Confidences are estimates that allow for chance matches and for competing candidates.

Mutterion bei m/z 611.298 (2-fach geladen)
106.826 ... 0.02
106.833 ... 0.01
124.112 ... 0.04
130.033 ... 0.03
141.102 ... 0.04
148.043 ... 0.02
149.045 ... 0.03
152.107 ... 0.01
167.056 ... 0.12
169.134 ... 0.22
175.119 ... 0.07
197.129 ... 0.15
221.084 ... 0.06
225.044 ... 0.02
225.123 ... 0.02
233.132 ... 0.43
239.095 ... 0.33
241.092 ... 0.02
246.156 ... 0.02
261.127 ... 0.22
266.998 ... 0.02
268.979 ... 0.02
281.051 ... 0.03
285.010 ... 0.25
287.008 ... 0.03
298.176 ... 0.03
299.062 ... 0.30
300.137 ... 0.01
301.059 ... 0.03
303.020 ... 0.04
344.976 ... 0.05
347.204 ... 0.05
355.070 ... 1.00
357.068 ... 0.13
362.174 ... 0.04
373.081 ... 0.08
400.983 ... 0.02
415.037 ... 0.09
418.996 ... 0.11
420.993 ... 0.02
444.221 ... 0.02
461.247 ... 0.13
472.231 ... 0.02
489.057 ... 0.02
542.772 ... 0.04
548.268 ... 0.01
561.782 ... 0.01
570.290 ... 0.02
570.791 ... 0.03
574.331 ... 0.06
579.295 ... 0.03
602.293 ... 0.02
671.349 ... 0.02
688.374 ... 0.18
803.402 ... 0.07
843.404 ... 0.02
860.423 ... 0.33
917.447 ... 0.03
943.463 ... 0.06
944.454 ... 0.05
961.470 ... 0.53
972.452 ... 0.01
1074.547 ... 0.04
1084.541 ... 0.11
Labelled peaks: 175.119 [y1 +R], 246.156 [y2 +A], 347.204 [y3 +T], 461.247 [y4 +N], 574.331 [y5 +I], 688.374 [y6 +N], 803.402 [y7 +D], 860.423 [y8 +G], 961.470 [y9 +T], 1074.547 [y10 +L], 261.127 [b2 +M[Oxidation]L], 362.174 [b3 +T], 444.221 [y4-NH3], 671.349 [y6-NH3], 943.463 [y9-H2O], 472.231 [y9-H2O^2+], 197.129 [b2-CH4SO], 298.176 [b3-CH4SO], 233.132 [a2], 602.293 [precursor-H2O^2+]
Candidate: M[Oxidation]LTGDNINTAR
Confidence in the match: confident, 99%
Modifications: oxidation on M1
Monoisotopic mass: 1220.5819 Da
Explained intensity: 41%
Bond coverage: 10 of 10
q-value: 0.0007
Source protein: P-type Ca(2+) transporter (CD630_16370, Q186J2)
Position in protein: 582-592
Organism: Clostridioides difficile
Precursor neutral mass: 1220.581 Da
Residues the ladder does not order: none

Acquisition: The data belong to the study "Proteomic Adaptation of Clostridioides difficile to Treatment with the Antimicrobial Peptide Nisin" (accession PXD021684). Sample from Clostridioides difficile 630. Experimental condition: strain: 630Δerm; genotype: wild type; material: cells; medium: brain heart infusion; treatment: none (control, before nisin); time: 0 min; extract: membrane fraction; method: Q Exactive, top10 DDA. Protease: trypsin. Fragment ions were generated by HCD.